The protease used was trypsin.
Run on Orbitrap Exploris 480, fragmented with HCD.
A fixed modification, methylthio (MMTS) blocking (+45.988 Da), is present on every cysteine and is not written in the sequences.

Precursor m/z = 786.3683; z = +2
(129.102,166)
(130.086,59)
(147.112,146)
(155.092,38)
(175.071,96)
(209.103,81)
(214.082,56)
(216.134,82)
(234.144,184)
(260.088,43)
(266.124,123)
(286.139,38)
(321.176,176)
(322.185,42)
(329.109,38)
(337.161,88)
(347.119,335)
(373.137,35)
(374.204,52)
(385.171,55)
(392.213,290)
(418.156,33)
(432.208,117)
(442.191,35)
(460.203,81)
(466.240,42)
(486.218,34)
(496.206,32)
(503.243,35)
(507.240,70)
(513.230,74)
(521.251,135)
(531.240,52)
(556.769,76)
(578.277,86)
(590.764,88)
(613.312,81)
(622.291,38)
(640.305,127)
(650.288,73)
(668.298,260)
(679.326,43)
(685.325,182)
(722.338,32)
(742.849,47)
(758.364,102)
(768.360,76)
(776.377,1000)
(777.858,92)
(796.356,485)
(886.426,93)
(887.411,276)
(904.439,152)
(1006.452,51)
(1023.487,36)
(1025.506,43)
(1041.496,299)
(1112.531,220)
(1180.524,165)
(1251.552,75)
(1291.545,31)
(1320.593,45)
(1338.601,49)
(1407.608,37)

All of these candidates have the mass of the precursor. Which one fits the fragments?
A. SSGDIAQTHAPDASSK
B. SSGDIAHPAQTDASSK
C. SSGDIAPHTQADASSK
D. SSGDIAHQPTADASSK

(D)
In terms of matched b and y ions, the counts are 19 for A, 21 for B, 20 for C and 25 for D.

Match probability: 99%
Assigned peaks: {"y1": 147.112, "y2": 234.144, "y3": 321.176, "y4": 392.213, "y5": 507.240, "y6": 578.277, "y7": 679.326, "y8": 776.377, "y9": 904.439, "y10": 1041.496, "y10 2+": 521.251, "y11": 1112.531, "y11 2+": 556.769, "y12 2+": 613.312, "y15 2+": 742.849, "b2": 175.071, "b4": 347.119, "b5": 460.203, "b6": 531.240, "b7": 668.298, "b8": 796.356, "b12": 1180.524, "b12 2+": 590.764, "b13": 1251.552, "b14": 1338.601, "y1-H2O": 129.102, "y1-NH3": 130.086, "y2-H2O": 216.134, "y4-H2O": 374.204, "y8-H2O": 758.364, "y9-H2O": 886.426, "y9-NH3": 887.411, "y10-H2O": 1023.487, "b3-H2O": 214.082, "b4-H2O": 329.109, "b5-H2O": 442.191, "b6-H2O": 513.230, "b7-H2O": 650.288, "b15-H2O": 1407.608, "a5": 432.208, "a6": 503.243, "a7": 640.305, "a8": 768.360, "p-NH3 2+": 777.858, "internal AH": 209.103, "internal SGD": 260.088, "internal HQ": 266.124, "internal GDI": 286.139, "internal IAH": 322.185, "internal AHQ": 337.161, "internal PTAD": 385.171}